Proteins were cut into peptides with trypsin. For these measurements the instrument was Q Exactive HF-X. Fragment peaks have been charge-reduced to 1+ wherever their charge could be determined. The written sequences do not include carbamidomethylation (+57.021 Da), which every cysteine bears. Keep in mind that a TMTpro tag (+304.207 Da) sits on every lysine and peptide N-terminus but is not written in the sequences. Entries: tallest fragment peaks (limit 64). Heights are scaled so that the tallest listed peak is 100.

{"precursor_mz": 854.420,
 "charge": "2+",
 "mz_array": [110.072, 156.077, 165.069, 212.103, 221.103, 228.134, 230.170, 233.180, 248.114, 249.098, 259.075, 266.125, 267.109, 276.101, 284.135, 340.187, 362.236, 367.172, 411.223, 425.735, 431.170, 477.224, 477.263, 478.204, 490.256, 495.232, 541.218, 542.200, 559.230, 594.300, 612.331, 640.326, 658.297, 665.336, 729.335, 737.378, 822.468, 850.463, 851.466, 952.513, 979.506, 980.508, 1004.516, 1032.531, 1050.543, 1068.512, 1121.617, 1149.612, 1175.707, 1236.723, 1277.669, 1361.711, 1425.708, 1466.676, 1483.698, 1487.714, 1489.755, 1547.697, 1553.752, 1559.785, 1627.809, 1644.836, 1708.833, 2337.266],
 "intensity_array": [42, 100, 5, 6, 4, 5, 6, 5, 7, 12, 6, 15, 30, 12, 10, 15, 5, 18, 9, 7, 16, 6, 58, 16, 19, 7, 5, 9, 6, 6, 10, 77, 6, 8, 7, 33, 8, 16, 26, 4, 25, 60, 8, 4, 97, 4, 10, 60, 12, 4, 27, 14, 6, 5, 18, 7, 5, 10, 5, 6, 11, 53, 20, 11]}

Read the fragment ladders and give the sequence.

The precursor has m/z 854.420 and charge 2+, which gives a neutral mass of 1706.825 Da.

y fragments, read from the C-terminus, starting with one water and one proton (19.018):
y1 156.077: +137.059 = H
y2 284.135: +128.058 = Q
y3 431.170: +147.035 = M(+15.99)
y4 559.230: +128.060 = Q
y5 658.297: +99.067 = V
y6 729.335: +71.038 = A
y(n) 1068.512: +339.177 = unidentified residues
MH+ minus the last y ion: 639.32 = unidentified residues

b ions, from the N-terminus, starting at a proton (1.007):
b1 362.236: +361.229 = G with the terminal +304.21
b2 477.263: +115.027 = D
b3 640.326: +163.063 = Y
b4 737.378: +97.052 = P
b5 850.463: +113.085 = L/I
b6 979.506: +129.043 = E
b7 1050.543: +71.037 = A
b8 1149.612: +99.069 = V
b9 1277.669: +128.057 = Q
Final b -> MH+ less water: 412.15 = unidentified residues

We match the spectrum to GDYPLEAVQM[+15.9949]QH, calculated mass 1706.826 Da. Telling L from I takes more than these masses.

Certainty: confident, 99%
Matched peaks:
156.08 → y1
1050.54 → b7
640.33 → b3
1149.61 → b8
477.26 → b2
110.07 → Imm-H
737.38 → b4
267.11 → y2-NH3
1277.67 → b9
979.51 → b6
367.17 → y3-CH4SO
431.17 → y3
850.46 → b5
340.19 → PLE internal
266.13 → y2-H2O
276.10 → QM[+15.9949] internal
612.33 → a3
1121.62 → a8
284.14 → y2
542.20 → y4-NH3
411.22 → PLEA internal
822.47 → a5
665.34 → y6-CH4SO
1004.52 → y9-CH4SO
495.23 → y4-CH4SO
729.34 → y6
594.30 → y5-CH4SO
559.23 → y4
477.22 → y8-H2O^2
658.30 → y5
228.13 → VQ internal
541.22 → y4-H2O
362.24 → b1
1068.51 → y9
1032.53 → b7-H2O